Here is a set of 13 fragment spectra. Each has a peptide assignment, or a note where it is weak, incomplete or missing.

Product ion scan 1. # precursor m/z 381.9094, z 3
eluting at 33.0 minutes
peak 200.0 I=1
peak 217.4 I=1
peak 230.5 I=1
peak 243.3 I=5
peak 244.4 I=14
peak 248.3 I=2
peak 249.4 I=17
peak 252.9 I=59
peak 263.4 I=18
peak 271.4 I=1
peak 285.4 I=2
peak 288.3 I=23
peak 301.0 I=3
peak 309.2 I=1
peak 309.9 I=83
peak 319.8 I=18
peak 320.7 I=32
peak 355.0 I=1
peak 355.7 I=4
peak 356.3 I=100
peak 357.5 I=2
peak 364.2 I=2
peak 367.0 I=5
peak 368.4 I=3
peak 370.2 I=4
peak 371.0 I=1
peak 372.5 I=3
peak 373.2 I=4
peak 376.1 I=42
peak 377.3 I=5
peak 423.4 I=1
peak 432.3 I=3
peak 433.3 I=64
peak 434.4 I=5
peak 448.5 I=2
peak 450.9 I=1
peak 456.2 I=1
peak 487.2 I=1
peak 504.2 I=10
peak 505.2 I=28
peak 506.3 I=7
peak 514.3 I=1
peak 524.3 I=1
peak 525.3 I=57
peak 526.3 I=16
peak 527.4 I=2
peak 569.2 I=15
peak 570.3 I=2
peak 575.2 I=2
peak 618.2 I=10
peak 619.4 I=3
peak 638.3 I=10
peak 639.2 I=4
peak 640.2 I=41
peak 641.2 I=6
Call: [TMT6plex]-EPLAAGK[TMT6plex]
Probability: 98%
Explained intensity: 46%
Neutral mass: 1142.706 Da
Stretches of unproven order: E1-L3
Matched peaks: {"y4++": 288.3, "b4++": 320.7, "b5++": 356.3, "y1": 376.1, "y1 isotope": 377.3, "y2": 433.3, "y2 isotope": 434.4, "y3": 504.2, "b3": 569.2, "b3 isotope": 570.3, "b4": 640.2, "b4 isotope": 641.2}

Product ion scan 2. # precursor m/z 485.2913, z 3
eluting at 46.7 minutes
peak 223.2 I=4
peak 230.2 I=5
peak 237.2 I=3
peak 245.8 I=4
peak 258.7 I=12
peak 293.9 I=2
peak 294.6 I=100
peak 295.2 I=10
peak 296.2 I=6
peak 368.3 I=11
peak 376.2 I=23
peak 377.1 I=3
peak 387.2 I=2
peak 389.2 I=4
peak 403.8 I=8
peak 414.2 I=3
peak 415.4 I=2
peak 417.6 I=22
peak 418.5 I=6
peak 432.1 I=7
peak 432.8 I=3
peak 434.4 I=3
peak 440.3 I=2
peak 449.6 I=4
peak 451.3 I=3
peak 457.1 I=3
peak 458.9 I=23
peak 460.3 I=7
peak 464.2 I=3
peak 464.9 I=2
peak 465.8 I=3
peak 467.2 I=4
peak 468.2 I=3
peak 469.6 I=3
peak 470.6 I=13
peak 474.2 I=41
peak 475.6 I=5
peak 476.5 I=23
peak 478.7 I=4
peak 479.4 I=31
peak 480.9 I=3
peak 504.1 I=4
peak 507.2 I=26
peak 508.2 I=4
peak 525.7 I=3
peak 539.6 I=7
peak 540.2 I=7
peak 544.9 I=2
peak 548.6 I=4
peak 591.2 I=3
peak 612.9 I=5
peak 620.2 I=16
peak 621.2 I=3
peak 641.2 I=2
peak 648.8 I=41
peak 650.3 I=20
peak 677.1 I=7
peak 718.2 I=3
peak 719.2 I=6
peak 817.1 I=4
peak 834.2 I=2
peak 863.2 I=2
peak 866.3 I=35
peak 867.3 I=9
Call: [TMT6plex]-RSDFVLMK[TMT6plex]
Probability: 99%
Explained intensity: 53%
Neutral mass: 1452.852 Da
Stretches of unproven order: R1-D3
Matched peaks: {"b3++": 294.6, "b4++": 368.3, "y1": 376.2, "y1 isotope": 377.1, "b5++": 417.6, "b6++": 474.2, "precursor-H2O+++": 479.4, "y2": 507.2, "y2 isotope": 508.2, "b7++": 539.6, "y3": 620.2, "y3 isotope": 621.2, "y4": 719.2, "b5": 834.2, "y5": 866.3, "y5 isotope": 867.3}

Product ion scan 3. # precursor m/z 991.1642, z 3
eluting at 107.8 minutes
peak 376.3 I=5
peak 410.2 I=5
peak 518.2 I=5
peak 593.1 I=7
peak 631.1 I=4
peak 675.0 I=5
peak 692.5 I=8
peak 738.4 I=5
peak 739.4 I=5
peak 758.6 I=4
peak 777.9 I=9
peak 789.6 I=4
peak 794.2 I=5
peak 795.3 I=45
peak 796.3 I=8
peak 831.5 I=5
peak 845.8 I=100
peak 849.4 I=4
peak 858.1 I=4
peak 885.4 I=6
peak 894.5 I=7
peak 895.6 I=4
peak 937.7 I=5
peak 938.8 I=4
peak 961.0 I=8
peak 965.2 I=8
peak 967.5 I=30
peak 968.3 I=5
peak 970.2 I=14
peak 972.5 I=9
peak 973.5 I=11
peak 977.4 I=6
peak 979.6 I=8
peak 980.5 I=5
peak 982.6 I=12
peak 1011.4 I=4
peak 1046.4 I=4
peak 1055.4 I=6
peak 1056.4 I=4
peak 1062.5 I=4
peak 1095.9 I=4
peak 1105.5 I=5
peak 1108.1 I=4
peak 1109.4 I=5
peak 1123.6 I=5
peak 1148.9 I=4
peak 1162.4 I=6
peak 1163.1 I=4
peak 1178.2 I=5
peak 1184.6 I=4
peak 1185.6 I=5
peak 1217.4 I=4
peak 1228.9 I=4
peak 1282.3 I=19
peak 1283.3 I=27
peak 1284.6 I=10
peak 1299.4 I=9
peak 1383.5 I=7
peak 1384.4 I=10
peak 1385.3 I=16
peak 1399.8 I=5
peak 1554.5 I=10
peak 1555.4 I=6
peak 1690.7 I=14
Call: [TMT6plex]-QYNPLPIEYQLTPYEMLMDDIR
Probability: 90%
Explained intensity: 34%
Neutral mass: 2970.471 Da
Stretches of unproven order: Q1-E8, Y9-L11, Y14-M16, L17-M18, D19-R22
Matched peaks: {"y4": 518.2, "y5-H2O": 631.1, "y11++": 692.5, "b11++": 795.3, "b12++": 845.8, "b16++": 1105.5, "b8": 1184.6, "y9": 1185.6, "y10": 1282.3, "y11": 1383.5}

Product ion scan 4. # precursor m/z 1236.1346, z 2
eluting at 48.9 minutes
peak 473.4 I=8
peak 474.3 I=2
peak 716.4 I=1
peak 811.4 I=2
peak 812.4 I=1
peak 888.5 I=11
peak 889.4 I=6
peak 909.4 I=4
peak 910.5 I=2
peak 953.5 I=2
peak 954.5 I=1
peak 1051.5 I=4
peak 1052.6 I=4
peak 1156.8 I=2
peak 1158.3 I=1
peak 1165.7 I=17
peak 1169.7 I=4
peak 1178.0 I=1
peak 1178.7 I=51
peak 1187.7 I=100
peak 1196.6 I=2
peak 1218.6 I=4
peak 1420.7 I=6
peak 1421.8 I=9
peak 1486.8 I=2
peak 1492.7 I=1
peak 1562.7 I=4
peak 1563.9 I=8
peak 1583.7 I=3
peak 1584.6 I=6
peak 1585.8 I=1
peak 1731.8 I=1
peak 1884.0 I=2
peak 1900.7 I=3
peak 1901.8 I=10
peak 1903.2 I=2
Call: [TMT6plex]-K[TMT6plex]EGDGSATTDAAPATS[Phospho]PK[TMT6plex]
Probability: 85%
Also possible: [TMT6plex]-K[TMT6plex]EGDGSATTDAAPAT[Phospho]SPK[TMT6plex] (confidence 5%)
Explained intensity: 22%
Neutral mass: 2470.255 Da
Stretches of unproven order: K1-E2, G3-D4, G5-D10, P13-S16, P17-K18
Matched peaks for the leading candidate: {"y2": 473.4, "y2 isotope": 474.3, "b2": 716.4, "y6-H3PO4": 811.4, "b4": 888.5, "b4 isotope": 889.4, "y6": 909.4, "y6 isotope": 910.5, "y8-H3PO4": 953.5, "y8-H3PO4 isotope": 954.5, "y8": 1051.5, "y10-H3PO4": 1169.7, "b10": 1420.7, "b12": 1562.7, "y14": 1583.7, "b16-H3PO4": 1900.7}

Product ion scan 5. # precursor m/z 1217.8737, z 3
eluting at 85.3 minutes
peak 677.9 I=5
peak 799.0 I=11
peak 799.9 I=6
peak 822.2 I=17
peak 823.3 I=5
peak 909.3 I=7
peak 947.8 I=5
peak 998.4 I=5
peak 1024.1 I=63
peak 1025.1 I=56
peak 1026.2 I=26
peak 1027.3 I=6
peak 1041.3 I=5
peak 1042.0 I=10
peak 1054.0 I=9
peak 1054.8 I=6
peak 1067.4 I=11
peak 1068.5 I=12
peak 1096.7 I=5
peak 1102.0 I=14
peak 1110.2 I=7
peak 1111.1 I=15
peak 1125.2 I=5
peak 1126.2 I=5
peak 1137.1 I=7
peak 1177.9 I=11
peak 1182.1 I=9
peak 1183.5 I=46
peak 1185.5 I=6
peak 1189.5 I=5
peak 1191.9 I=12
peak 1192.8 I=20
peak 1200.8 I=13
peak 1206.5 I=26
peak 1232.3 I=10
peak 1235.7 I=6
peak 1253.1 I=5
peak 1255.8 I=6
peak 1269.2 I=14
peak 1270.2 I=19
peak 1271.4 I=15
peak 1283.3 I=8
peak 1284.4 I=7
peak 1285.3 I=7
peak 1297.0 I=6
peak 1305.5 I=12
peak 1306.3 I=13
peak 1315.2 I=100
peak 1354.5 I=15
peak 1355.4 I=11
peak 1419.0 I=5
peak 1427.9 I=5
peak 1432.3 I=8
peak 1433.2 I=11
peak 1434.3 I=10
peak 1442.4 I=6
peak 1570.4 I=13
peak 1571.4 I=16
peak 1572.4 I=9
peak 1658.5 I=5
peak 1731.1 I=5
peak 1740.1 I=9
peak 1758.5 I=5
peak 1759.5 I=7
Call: [TMT6plex]-YSDNISSASEASESTGSGFLYSGTPGADMC[Carbamidomethyl]FAR
Probability: 90%
Explained intensity: 30%
Neutral mass: 3650.599 Da
Stretches of unproven order: Y1-I5, S6-A8, S9-E10, A11-E13, S14-T15, G16-F19, P25-A27, D28-R33
Matched peaks: {"y6": 799.0, "y6 isotope": 799.9, "b5": 822.2, "b5 isotope": 823.3, "y9": 1024.1, "y20++": 1041.3, "b19++": 1054.0, "b8": 1067.4, "y21-H2O++": 1096.7, "b20++": 1110.2, "y10": 1125.2, "y11": 1182.1, "b21++": 1191.9, "y12": 1269.2, "b10": 1283.3, "b10 isotope": 1284.4, "b24-H2O++": 1305.5, "y13": 1432.3, "b13": 1570.4, "b13 isotope": 1571.4, "b15": 1758.5}

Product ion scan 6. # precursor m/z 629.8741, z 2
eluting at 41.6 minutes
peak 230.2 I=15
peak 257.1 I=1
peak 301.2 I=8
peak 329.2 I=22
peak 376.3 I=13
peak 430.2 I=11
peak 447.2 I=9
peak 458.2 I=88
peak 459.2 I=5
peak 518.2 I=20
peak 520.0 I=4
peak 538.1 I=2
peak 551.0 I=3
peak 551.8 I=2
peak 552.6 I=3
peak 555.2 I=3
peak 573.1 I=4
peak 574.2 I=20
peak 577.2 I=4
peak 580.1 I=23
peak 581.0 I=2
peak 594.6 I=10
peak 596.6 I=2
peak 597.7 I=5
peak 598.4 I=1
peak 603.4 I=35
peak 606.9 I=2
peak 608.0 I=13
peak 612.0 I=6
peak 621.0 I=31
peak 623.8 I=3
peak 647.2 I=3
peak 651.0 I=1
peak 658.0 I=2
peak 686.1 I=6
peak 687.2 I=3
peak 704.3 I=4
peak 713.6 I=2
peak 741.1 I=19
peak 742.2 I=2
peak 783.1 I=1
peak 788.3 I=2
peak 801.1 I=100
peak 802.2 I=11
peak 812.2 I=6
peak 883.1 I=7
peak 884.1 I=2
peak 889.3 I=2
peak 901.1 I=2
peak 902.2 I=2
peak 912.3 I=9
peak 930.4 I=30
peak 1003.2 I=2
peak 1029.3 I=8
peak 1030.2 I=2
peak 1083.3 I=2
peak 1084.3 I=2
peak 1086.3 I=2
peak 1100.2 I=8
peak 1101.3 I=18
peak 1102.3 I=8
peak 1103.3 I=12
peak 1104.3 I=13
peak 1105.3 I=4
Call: [TMT6plex]-VEPGEAAK[TMT6plex]
Probability: 99%
Explained intensity: 59%
Neutral mass: 1257.734 Da
Stretches of unproven order: none
Matched peaks: {"a1": 301.2, "b1": 329.2, "y1": 376.3, "a2 or y2-NH3": 430.2, "y2": 447.2, "b2": 458.2, "b2 isotope": 459.2, "y3": 518.2, "b3": 555.2, "precursor-H2O++": 621.0, "y4": 647.2, "y5": 704.3, "b5": 741.1, "b5 isotope": 742.2, "y6": 801.1, "y6 isotope": 802.2, "b6": 812.2, "y7-H2O": 912.3, "y7": 930.4}

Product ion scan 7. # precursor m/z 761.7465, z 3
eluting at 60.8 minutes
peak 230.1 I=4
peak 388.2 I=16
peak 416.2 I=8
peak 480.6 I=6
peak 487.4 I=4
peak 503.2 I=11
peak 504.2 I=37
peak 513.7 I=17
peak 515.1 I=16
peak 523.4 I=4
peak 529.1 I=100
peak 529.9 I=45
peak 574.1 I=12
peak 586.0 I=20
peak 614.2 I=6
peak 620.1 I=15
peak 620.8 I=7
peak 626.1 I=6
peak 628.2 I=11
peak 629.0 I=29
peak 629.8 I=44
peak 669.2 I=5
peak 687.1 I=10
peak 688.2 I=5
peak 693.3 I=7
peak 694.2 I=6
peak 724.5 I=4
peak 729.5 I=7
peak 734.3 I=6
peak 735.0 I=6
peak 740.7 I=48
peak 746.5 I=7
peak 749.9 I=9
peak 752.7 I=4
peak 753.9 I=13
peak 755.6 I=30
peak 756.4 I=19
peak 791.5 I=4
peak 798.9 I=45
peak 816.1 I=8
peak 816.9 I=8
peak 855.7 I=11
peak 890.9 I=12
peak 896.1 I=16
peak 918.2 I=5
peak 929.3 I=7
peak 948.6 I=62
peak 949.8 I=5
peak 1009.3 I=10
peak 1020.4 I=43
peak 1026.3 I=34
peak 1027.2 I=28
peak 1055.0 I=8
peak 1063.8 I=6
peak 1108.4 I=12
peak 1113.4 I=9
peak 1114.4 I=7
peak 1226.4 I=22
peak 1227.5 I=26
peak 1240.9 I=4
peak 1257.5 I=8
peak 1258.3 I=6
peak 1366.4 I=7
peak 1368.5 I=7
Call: [TMT6plex]-RLGSQGGGDLSPLELADVNR
Probability: 99%
Explained intensity: 53%
Neutral mass: 2282.218 Da
Stretches of unproven order: R1-D9, V18-N19
Matched peaks: {"y3": 388.2, "y4": 503.2, "y9++": 513.7, "b9++": 529.1, "y5": 574.1, "b10++": 586.0, "b11-H2O++": 620.1, "b11++": 629.8, "y6": 687.1, "y6 isotope": 688.2, "b13++": 734.3, "precursor-H2O+++": 755.6, "b14++": 798.9, "y7": 816.1, "b16++": 890.9, "y8": 929.3, "b17++": 948.6, "y9-NH3": 1009.3, "y9": 1026.3, "y9 isotope": 1027.2, "b19++": 1055.0, "y10": 1113.4, "y10 isotope": 1114.4, "y11": 1226.4, "b11": 1257.5}

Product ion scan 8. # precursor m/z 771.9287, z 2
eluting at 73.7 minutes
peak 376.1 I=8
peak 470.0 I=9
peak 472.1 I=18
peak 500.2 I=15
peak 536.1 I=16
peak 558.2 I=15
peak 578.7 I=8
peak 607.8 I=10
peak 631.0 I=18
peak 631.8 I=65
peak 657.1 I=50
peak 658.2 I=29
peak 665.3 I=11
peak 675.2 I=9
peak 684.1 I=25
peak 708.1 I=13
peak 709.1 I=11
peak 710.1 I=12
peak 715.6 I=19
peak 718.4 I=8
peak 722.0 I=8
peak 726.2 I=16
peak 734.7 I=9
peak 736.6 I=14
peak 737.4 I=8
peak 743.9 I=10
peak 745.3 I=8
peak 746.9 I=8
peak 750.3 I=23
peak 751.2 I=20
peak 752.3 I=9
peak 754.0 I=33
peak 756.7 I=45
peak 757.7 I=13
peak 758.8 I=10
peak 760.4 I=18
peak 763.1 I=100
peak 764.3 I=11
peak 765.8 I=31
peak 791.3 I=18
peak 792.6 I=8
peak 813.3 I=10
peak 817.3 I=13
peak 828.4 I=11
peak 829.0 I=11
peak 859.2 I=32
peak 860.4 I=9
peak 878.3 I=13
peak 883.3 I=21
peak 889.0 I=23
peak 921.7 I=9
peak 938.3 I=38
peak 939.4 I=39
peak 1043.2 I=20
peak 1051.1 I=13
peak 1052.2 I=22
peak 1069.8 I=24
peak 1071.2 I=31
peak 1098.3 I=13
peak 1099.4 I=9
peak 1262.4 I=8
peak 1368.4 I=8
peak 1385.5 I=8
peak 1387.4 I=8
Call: [TMT6plex]-NQPDMVELLVR
Probability: 45%
Neutral mass: 1541.843 Da
Matched peaks: {"b2": 472.1, "y4": 500.2, "y9++": 536.1, "b4": 684.1, "precursor-H2O++": 763.1, "y7": 859.2, "y7 isotope": 860.4, "b7": 1043.2, "y9": 1071.2, "b10": 1368.4}

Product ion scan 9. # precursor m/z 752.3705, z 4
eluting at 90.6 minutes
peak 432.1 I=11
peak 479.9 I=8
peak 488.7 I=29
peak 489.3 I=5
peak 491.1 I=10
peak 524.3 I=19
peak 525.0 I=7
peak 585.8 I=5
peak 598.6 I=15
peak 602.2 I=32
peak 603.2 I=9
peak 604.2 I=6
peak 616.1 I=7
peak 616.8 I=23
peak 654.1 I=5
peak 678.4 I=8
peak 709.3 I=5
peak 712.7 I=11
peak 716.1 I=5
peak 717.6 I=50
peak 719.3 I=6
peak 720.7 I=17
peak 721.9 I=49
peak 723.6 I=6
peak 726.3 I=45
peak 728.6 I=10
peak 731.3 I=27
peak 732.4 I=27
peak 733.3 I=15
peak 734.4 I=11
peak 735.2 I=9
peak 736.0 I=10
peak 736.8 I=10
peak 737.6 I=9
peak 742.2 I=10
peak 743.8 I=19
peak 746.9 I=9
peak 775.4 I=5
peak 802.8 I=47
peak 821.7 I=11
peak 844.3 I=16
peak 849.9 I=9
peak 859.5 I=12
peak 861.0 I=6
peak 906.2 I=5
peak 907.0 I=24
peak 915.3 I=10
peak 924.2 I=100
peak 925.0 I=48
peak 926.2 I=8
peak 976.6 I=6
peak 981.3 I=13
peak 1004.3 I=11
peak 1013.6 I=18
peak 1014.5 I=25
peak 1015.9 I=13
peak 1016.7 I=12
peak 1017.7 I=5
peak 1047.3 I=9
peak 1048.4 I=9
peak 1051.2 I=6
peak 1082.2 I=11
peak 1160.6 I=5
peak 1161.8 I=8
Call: [TMT6plex]-DAADMNEALPGERPDTIHLEGLPC[Carbamidomethyl]R
Probability: 99%
Explained intensity: 35%
Neutral mass: 3005.453 Da
Stretches of unproven order: D1-E7, P10-I17, E20-L22, P23-R25
Matched peaks: {"y3": 432.1, "y5 or b4": 602.2, "b18+++": 721.9, "y6": 731.3, "y21+++ or b20+++": 802.8, "y7": 844.3, "y16++": 924.2, "y8": 981.3, "b17++": 1013.6, "y18++": 1015.9, "b8": 1047.3, "b18++": 1082.2, "b9": 1160.6}

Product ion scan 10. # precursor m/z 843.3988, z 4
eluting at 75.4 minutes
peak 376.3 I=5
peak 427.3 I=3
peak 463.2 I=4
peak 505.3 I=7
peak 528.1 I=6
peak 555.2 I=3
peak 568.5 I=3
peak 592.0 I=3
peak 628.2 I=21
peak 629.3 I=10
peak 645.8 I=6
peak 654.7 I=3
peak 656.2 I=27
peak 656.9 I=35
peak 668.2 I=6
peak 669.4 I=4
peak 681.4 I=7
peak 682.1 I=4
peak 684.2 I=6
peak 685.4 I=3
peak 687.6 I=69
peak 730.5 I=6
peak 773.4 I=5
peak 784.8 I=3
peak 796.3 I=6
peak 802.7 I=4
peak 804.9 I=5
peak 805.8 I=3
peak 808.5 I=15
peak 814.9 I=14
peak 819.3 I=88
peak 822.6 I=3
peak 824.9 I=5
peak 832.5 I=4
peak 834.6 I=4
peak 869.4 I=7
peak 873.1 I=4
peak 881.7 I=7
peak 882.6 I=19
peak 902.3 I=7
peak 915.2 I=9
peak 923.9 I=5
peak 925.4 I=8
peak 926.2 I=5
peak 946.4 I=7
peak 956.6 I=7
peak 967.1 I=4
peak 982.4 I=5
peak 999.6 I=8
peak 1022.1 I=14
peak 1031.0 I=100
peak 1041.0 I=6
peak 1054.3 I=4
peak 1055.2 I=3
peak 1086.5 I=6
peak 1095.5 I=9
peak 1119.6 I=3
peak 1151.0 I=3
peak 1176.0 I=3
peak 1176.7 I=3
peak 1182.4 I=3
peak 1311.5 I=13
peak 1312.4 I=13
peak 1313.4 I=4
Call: [TMT6plex]-TEPAPAEEQEPAEGTDQARLS[Phospho]ADYEK[TMT6plex]
Probability: 70%
Also possible: [TMT6plex]-TEPAPAEEQEPAEGTDQARLSADY[Phospho]EK[TMT6plex] (confidence 30%)
Neutral mass: 3369.566 Da
Matched peaks for the leading candidate: {"y1": 376.3, "y2": 505.3, "b4": 628.2, "b4 isotope": 629.3, "b10++": 656.2, "y3": 668.2, "y16+++": 687.6, "b6": 796.3, "precursor-H3PO4++++": 819.3, "y22+++": 915.2, "b7": 925.4, "b7 isotope": 926.2, "y14++": 946.4, "b18++": 1041.0, "b9": 1182.4, "b10": 1311.5}

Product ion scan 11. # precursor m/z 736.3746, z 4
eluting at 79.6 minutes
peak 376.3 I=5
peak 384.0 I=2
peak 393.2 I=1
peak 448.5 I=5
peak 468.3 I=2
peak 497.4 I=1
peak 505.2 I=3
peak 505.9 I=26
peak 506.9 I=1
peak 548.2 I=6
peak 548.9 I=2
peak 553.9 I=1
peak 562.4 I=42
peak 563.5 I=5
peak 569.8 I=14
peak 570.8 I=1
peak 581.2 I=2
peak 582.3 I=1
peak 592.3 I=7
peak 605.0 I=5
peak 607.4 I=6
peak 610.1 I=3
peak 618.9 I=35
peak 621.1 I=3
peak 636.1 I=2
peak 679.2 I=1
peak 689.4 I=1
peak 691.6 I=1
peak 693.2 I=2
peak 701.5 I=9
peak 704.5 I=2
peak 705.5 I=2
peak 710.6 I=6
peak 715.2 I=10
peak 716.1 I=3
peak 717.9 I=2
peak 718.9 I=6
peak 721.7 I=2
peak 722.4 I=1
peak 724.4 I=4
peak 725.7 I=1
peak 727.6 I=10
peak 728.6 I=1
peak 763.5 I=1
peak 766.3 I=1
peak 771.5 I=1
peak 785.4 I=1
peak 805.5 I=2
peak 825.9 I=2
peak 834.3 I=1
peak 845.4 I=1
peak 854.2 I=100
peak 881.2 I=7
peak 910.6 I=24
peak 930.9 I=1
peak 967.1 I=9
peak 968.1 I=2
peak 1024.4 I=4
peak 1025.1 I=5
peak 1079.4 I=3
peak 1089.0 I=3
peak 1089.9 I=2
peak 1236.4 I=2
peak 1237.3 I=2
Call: [TMT6plex]-THLGQEDILPYC[Carbamidomethyl]RPTFPTSNNPR
Probability: 90%
Explained intensity: 64%
Neutral mass: 2941.469 Da
Stretches of unproven order: T1-H2, L3-Q5, Y11-R23
Matched peaks: {"b5++": 384.0, "b6++": 448.5, "b2": 468.3, "b7++": 505.9, "b8++": 562.4, "y14+++": 569.8, "b9++": 618.9, "y12-H2O++ or y12-NH3++": 715.2, "y13++": 805.5, "y14++": 854.2, "y15++": 910.6, "y16++": 967.1, "y18++": 1089.0}

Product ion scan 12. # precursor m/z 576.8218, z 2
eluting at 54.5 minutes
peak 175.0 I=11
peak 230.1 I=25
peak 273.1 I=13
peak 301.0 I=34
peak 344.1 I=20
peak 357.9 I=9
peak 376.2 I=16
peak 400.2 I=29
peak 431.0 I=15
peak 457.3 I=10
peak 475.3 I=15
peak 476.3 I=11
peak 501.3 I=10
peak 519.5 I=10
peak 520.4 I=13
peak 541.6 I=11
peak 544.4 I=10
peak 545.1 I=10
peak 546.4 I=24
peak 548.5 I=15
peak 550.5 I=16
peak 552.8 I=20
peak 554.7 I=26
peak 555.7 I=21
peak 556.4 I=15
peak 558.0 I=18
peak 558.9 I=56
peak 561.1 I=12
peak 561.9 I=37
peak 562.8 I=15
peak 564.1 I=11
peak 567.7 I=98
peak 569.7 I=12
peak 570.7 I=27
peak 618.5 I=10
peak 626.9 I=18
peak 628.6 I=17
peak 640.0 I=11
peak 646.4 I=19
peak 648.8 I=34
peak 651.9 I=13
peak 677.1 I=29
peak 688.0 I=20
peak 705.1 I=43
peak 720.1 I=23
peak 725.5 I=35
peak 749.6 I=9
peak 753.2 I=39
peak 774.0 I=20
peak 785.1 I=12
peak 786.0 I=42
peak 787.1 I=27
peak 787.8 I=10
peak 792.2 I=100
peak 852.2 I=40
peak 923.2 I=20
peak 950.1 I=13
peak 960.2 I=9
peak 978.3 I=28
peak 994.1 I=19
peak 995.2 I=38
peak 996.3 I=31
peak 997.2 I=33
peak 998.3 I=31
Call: [TMT6plex]-AVTGFSWR
Probability: 99%
Explained intensity: 33%
Neutral mass: 1151.629 Da
Stretches of unproven order: none
Matched peaks: {"y1": 175.0, "a1": 273.1, "b1": 301.0, "b2": 400.2, "y3-NH3": 431.0, "b3": 501.3, "b4": 558.0, "precursor-H2O++": 567.7, "y5": 651.9, "b5": 705.1, "y6": 753.2, "b6": 792.2, "y7": 852.2, "b7": 978.3}

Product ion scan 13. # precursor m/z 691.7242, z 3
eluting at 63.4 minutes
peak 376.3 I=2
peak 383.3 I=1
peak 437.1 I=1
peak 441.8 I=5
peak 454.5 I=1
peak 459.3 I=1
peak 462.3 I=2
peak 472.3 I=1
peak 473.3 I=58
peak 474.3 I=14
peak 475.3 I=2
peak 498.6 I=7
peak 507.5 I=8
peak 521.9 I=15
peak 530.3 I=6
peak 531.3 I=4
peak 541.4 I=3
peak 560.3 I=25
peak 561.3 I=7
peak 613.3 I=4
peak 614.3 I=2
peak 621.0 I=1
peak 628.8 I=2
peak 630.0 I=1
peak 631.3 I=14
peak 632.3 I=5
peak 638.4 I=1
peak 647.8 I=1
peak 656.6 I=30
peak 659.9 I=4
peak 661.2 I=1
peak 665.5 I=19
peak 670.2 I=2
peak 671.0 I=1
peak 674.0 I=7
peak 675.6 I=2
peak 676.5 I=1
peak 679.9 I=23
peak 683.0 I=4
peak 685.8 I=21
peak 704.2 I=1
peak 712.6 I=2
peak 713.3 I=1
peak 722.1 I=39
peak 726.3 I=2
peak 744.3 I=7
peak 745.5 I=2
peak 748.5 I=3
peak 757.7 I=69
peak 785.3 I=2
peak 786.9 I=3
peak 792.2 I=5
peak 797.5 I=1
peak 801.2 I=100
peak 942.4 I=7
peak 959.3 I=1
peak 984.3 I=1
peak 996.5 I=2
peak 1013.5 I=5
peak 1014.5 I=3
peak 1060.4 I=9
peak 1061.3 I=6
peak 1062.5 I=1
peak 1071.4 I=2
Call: [TMT6plex]-SAAAPSASSTPTAIASPK[TMT6plex]
Probability: 99%
Explained intensity: 80%
Neutral mass: 2072.151 Da
Stretches of unproven order: S1-A4, P5-A7, S8-T10, P11-A13
Matched peaks: {"y1": 376.3, "y2": 473.3, "y2 isotope": 474.3, "b10-H2O++": 521.9, "b4": 530.3, "y3": 560.3, "y3 isotope": 561.3, "y4-H2O": 613.3, "y4-H2O isotope": 614.3, "y4": 631.3, "y4 isotope": 632.3, "b13-H2O++": 656.6, "b13++": 665.5, "precursor-H2O+++": 685.8, "b14++": 722.1, "y5-H2O": 726.3, "y5": 744.3, "y5 isotope": 745.5, "b15++": 757.7, "b7": 785.3, "b16++": 801.2, "y8": 1013.5, "y8 isotope": 1014.5, "b10": 1060.4, "b10 isotope": 1061.3}

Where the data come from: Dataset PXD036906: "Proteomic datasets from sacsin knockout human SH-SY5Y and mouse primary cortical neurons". Material from Mus musculus was analysed. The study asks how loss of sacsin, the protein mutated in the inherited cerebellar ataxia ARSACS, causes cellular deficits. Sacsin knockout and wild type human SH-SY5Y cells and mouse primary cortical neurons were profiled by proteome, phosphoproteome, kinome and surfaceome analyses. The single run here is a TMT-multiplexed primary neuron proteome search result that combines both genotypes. The peptides come from proteins digested with trypsin. Fragment ions were generated by CID. Low-resolution MS/MS; allow 0.5 m/z on fragment masses.